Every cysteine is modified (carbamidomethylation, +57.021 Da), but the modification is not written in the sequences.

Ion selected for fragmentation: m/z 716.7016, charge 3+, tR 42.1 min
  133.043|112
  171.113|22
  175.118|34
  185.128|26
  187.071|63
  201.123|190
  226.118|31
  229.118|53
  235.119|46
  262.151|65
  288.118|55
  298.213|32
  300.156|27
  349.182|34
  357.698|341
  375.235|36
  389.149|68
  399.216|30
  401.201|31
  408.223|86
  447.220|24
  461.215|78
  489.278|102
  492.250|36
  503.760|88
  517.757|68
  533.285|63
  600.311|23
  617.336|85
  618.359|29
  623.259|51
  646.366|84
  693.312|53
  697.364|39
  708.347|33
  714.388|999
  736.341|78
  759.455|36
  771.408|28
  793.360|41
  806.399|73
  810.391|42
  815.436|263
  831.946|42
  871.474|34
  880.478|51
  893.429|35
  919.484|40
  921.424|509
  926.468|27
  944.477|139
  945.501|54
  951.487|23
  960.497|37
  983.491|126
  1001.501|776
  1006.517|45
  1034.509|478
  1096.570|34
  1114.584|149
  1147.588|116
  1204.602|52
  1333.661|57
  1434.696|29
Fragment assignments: 175.12 y1 +R; 262.15 y2 +S; 375.24 y3 +L; 489.28 y4 +N; 617.34 y5 +Q; 714.39 y6 +P; 357.70 y6²⁺; 815.44 y7 +T; 408.22 y7²⁺; 944.48 y8 +E; 1001.50 y9 +G; 1114.58 y10 +L; 831.95 y15²⁺; 880.48 y16²⁺ +P; 960.50 y17²⁺ +C; 229.12 b2 +DL; 389.15 b3 +C; 623.26 b5 +PH; 736.34 b6 +L; 793.36 b7 +G; 921.42 b8 +Q; 461.22 b8²⁺; 1034.51 b9 +I; 517.76 b9²⁺; 1147.59 b10 +L; 1204.60 b11 +G; 1333.66 b12 +E; 1434.70 b13 +T; 600.31 y5-NH3; 697.36 y6-NH3; 349.18 y6-NH3²⁺; 399.22 y7-H2O²⁺; 926.47 y8-H2O; 983.49 y9-H2O; 492.25 y9-H2O²⁺; 1096.57 y10-H2O; 871.47 y16-H2O²⁺; 951.49 y17-H2O²⁺; 201.12 a2; 708.35 a6; 893.43 a8; 1006.52 a9; 171.11 internal LG; 187.07 internal GE; 226.12 internal PQ; 235.12 internal PH; 288.12 internal GET; 300.16 internal LGE; 401.20 internal LGET; 533.29 internal PHLGQ; 646.37 internal PHLGQI; 133.04 imm. C(cam)
Suggested sequence: DLCPHLGQILGETPQNLSR
Conf.: 99%
Modified residues: only the fixed ones; Elemental formula: C91H150N28O30S; Precursor error: +1.7 ppm; Share of listed intensity explained: 92%; Backbone bonds with an ion: 17 of 18; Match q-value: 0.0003; Measured neutral mass: 2147.083 Da; Residues whose order the peaks leave open: D1-L2

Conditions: Sample details: run type: standard; material: synthetic tryptic peptide pool. Setup: Orbitrap Fusion ETD, HCD. The sample consists of synthetic peptides.